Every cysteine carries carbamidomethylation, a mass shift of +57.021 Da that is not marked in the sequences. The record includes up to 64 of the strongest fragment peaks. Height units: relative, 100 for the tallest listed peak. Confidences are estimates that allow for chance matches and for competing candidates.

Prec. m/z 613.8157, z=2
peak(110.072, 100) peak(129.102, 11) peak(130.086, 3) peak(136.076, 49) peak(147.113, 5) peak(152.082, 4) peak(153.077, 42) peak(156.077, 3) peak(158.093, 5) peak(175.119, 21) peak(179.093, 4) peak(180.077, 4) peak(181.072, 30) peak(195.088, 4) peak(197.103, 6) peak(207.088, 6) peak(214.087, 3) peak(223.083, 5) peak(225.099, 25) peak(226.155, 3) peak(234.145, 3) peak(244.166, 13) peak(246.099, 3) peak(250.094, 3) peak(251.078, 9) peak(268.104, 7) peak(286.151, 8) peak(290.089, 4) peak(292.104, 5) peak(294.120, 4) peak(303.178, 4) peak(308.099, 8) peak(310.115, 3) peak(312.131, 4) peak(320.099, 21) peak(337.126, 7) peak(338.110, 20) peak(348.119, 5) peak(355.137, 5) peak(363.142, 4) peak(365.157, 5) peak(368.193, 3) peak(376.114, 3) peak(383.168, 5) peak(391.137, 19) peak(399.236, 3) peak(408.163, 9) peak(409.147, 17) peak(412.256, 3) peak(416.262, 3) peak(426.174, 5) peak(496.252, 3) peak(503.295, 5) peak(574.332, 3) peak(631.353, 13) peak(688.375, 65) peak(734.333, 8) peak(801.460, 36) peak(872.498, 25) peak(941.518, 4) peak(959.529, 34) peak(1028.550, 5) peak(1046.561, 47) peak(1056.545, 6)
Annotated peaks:
175.119: y1
303.178: y3
416.262: y4
503.295: y5
574.332: y6
631.353: y7
688.375: y8
801.460: y9
872.498: y10
959.529: y11
1046.561: y12
181.072: b1
268.104: b2
355.137: b3
426.174: b4
158.093: y1-NH3
286.151: y3-NH3
399.236: y4-NH3
941.518: y11-H2O
1028.550: y12-H2O
250.094: b2-H2O
337.126: b3-H2O
408.163: b4-H2O
153.077: a1
110.072: immonium H
Best match: [+43.0058]-HSSALGGASLGAR [0.99]
PTMs: carbamylation on the N-terminus | Theoretical neutral mass: 1225.6163 Da | Precursor error: +0.4 ppm | Intensity explained: 61% | Bonds covered: 11 of 12 | Protein's organism: Homo sapiens

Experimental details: Organism of origin: Homo sapiens. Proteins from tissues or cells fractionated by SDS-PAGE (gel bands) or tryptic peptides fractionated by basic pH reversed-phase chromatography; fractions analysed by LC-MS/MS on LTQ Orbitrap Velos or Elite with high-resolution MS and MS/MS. The sample: clinical group: histologically normal; time: adult; material: monocytes; extract: basic reversed-phase peptide fractionation; method: basic reversed-phase fractionation, LTQ Orbitrap Velos; fraction: 14. Protein digestion was performed with trypsin. Precursors were fragmented using HCD.